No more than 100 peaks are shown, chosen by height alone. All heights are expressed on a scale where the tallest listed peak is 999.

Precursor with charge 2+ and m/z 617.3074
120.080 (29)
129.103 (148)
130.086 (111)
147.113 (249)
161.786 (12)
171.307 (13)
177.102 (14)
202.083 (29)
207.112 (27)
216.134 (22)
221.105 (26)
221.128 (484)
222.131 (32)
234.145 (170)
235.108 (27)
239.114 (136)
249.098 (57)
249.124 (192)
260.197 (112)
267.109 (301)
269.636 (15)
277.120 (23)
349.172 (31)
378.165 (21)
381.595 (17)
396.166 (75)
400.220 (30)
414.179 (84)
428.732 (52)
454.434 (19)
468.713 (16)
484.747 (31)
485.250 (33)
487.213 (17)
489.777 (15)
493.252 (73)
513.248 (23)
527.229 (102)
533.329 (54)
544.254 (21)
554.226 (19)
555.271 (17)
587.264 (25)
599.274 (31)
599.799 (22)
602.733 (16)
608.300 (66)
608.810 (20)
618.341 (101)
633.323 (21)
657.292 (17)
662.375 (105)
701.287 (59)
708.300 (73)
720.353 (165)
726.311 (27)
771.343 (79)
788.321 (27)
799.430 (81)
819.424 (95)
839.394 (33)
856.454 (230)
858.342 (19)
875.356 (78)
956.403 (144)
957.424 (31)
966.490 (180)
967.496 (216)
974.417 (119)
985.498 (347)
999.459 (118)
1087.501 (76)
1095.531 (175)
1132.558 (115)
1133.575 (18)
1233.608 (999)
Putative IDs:
- TFEGHESSVLK (very strong)
Molecular formula: C54H84N14O19 | Theoretical neutral mass: 1232.6037 Da | Intensity explained: 71% | Stretches of unproven order: none
Fragment annotation: imm. F (120.08), y1-H2O (129.10), y1-NH3 (130.09), y1 (147.11), a2 (221.13), a2 isotope (222.13), internal HE-CO (239.11), internal HE-H2O (249.10), b2 (249.12), y2 (260.20), internal HE (267.11), internal FE (277.12), b3 (378.17), y7^2+ (400.22), y8^2+ (428.73), y9-NH3^2+ (484.75), y9-NH3^2+ isotope (485.25), y9^2+ (493.25), y5 (533.33), b10^2+ (544.25), b5-H2O (554.23), parent-H2O^2+ (608.30), y6 (662.38), b6 (701.29), b7 (788.32), y7 (799.43), y8 (856.45), b8 (875.36), b9-H2O (956.40), y9-H2O (967.50), b9 (974.42), y9 (985.50), b10 (1087.50), y10 (1132.56), parent (1233.61)

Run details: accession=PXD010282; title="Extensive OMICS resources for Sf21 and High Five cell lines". The study's record names Spodoptera frugiperda and Trichoplusia ni. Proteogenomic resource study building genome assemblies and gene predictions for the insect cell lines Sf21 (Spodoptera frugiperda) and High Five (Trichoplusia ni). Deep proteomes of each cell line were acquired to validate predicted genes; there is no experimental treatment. Conditions of this sample: strain: High Five; material: cells; extract: tryptic peptides, high pH reversed-phase prefractionated; method: MaxQuant Andromeda peak list, HCD FTMS. Digestion enzyme: trypsin. Charge deconvolution was applied to those fragments whose charge was readable.